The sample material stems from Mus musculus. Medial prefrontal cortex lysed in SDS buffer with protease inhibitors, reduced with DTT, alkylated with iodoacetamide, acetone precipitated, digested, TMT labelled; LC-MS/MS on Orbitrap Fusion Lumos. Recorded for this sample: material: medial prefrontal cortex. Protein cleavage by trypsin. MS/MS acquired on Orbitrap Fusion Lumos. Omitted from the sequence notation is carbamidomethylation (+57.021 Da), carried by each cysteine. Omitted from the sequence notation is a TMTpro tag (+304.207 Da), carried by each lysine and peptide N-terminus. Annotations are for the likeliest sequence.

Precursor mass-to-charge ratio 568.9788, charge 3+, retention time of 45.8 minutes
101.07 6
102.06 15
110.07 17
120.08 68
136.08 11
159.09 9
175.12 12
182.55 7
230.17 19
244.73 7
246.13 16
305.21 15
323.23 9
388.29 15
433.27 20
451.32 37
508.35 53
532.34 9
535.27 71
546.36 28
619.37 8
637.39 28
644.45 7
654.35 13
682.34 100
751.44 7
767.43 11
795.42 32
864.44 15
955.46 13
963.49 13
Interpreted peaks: y1 451.32, y2 508.35, y3 637.39, b2 535.27, b3 682.34, b4 795.42, b5 955.46, y3-H2O 619.37, a3 654.35, a4 767.43, imm E 102.06, imm F 120.08, tag ion 305.21
Candidate peptides:
1) DDFLCLEGK - firm
Mass error: +5.6 ppm; Intensity explained: 67%; Bonds covered: 7 of 8; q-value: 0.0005; Protein: Plasma membrane calcium-transporting ATPase 4 (Atp2b4, Q6Q477); Position in protein: 718-726; Stretches of unproven order: D1-D2